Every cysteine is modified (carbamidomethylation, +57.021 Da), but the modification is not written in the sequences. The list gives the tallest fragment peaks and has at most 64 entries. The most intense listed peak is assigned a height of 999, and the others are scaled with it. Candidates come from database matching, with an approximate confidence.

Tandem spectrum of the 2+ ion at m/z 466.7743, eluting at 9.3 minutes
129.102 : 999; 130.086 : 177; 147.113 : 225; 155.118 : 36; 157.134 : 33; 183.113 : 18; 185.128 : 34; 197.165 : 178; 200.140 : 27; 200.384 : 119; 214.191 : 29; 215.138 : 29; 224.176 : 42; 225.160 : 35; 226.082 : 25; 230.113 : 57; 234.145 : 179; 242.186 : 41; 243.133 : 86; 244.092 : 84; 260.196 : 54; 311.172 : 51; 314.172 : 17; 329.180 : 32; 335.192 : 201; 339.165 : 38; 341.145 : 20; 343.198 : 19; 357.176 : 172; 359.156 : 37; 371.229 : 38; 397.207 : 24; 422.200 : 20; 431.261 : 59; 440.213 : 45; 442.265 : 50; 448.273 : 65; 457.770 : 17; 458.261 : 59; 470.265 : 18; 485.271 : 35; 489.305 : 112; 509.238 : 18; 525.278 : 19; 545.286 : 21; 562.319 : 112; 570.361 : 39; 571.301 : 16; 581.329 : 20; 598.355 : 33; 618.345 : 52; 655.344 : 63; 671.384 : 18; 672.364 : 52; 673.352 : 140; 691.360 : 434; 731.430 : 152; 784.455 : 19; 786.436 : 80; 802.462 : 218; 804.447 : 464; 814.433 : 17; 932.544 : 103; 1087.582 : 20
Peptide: KIENLTSK (confidence 99%)
Precursor mass error: +0.2 ppm
Cleavages seen: 7 of 7
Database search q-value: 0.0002
Assignments: 147.113 (y(1)); 234.145 (y(2)); 335.192 (y(3)); 448.273 (y(4)); 562.319 (y(5)); 691.360 (y(6)); 804.447 (y(7)); 242.186 (b(2)); 371.229 (b(3)); 485.271 (b(4)); 598.355 (b(5)); 786.436 (b(7)); 129.102 (y(1)-H2O); 130.086 (y(1)-NH3); 673.352 (y(6)-H2O); 224.176 (b(2)-H2O); 225.160 (b(2)-NH3); 581.329 (b(5)-NH3); 214.191 (a(2)); 570.361 (a(5)); 457.770 (p-H2O++); 458.261 (p-NH3++); 932.544 (p); 215.138 (LT internal); 226.082 (EN-H2O internal); 243.133 (IE internal); 244.092 (EN internal); 311.172 (NLT-H2O internal); 329.180 (NLT internal); 339.165 (IEN-H2O internal); 357.176 (IEN internal)

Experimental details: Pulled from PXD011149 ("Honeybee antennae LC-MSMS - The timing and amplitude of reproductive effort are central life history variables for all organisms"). Taxon: Apis mellifera. Cleaved with trypsin. These spectra were measured on Q Exactive.